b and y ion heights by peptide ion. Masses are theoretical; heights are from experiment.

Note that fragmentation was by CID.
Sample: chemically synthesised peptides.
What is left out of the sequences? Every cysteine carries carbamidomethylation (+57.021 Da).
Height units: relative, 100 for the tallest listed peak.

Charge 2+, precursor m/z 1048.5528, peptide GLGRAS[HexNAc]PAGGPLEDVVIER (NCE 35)
1481.72; 100 (b14)
615.38; 90 (y5)
1351.72; 33 (y13)
1366.70; 24 (b13)
730.41; 23 (y6)
1921.99; 22 (b18)
961.50; 18 (b18^2)
1183.63; 14 (y11)
963.50; 8 (y17^2)
1069.59; 8 (y9)
745.38; 7 (b6)
934.99; 7 (y16^2)
1027.52; 7 (b10)
1126.61; 7 (y10)
1679.86; 7 (b16)
970.50; 6 (b9)
913.47; 5 (b8)
1020.04; 5 (y18^2)
1712.87; 5 (y15)
676.36; 4 (y13^2)
1237.65; 4 (b12)
1254.67; 4 (y12)
1792.94; 4 (b17)
384.24; 3 (b4)
842.44; 3 (b7)
859.45; 3 (y7)
1580.79; 3 (b15)
1641.83; 3 (y14)
417.25; 2 (y3)
455.27; 2 (b5)
516.31; 2 (y4)
856.94; 2 (y15^2)
972.54; 2 (y8)

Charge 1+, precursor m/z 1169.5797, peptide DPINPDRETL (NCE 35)
1054.55; 100 (y9)
518.29; 5 (y4)
957.50; 2 (y8)
730.37; 1 (y6)

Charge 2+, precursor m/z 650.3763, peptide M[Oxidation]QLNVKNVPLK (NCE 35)
357.25; 100 (y3)
911.57; 72 (y8)
943.50; 67 (b8)
1024.65; 57 (y9)
389.19; 46 (b3)
570.36; 37 (y5)
456.32; 30 (y4)
276.10; 22 (b2)
503.23; 22 (b4)
730.39; 20 (b6)
577.32; 15 (b10^2)
1153.64; 15 (b10)
520.78; 12 (b9^2)
844.43; 11 (b7)
260.20; 10 (y2)
1152.71; 10 (y10)
512.83; 9 (y9^2)
797.52; 9 (y7)
698.46; 4 (y6)
1040.56; 4 (b9)
285.68; 3 (y5^2)
399.27; 3 (y7^2)
422.72; 3 (b7^2)
472.26; 2 (b8^2)

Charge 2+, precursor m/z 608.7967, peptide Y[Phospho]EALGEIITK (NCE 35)
660.39; 100 (y6)
844.51; 62 (y8)
444.12; 50 (b3)
557.20; 40 (b4)
373.08; 38 (b2)
773.48; 37 (y7)
474.33; 20 (y4)
969.43; 17 (b8)
361.24; 15 (y3)
856.35; 15 (b7)
743.26; 13 (b6)
248.16; 11 (y2)
1070.48; 11 (b9)
487.28; 4 (y9^2)
603.37; 3 (y5)
973.56; 3 (y9)

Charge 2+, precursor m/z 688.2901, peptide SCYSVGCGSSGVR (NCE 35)
779.35; 100 (y8)
965.45; 31 (y10)
1128.51; 27 (y11)
878.41; 21 (y9)
562.29; 19 (y6)
722.33; 13 (y7)
418.24; 10 (y4)
597.23; 10 (b5)
564.76; 9 (y11^2)
248.07; 8 (b2)
411.13; 8 (b3)
1201.46; 7 (b12)
498.17; 6 (b4)
814.29; 6 (b7)
505.27; 5 (y5)
331.21; 4 (y3)
644.77; 4 (y12^2)
654.26; 4 (b6)
871.31; 3 (b8)
958.34; 3 (b9)
1045.37; 3 (b10)